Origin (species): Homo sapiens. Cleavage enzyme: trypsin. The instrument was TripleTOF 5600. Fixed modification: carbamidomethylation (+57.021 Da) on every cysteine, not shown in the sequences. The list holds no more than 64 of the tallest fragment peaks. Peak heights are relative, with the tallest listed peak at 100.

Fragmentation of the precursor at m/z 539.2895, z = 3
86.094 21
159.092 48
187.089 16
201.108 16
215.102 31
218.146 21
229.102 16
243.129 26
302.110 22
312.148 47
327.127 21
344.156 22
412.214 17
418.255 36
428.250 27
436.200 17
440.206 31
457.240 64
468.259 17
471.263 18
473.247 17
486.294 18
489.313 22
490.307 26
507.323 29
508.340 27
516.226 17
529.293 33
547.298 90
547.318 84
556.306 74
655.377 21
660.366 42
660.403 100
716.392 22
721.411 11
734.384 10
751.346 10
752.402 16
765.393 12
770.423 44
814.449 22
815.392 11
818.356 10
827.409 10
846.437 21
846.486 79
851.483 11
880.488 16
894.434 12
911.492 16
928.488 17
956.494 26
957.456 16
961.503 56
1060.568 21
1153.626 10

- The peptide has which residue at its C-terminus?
  Lysine (K).

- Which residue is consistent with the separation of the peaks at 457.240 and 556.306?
  Subtraction gives 99.066, which matches the residue mass of valine (V) (99.068).

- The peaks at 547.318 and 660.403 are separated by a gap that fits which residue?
  A gap of 113.085 fits leucine or isoleucine (L/I), residue mass 113.084.

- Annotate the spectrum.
  218.146 y(2) +AK; 547.318 y(5) +ESI; 660.403 y(6) +L; 846.486 y(7) +W; 961.503 y(8) +D; 1060.568 y(9) +V; 344.156 b(3) +QSQ; 457.240 b(4) +L; 556.306 b(5) +V; 655.377 b(6) +V; 956.494 b(8) +DW; 529.293 y(5)-H2O; 327.127 b(3)-NH3; 440.206 b(4)-NH3; 752.402 b(7)-H2O; 928.488 a(8); 215.102 int VD; 428.250 int SQLV; 86.094 imm(L/I); 159.092 imm(W)

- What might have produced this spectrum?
  1. QSQLVVDWLESIAK: 0.99

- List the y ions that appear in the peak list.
  y2, y5, y6, y7, y8 and y9.

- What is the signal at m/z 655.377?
  m/z: 655.377 | Ion: b(6) | Description: the first 6 residues (QSQLVV), charge 1+

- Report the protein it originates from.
  Nuclear pore complex protein Nup107 (NUP107, P57740), residues 265 to 278.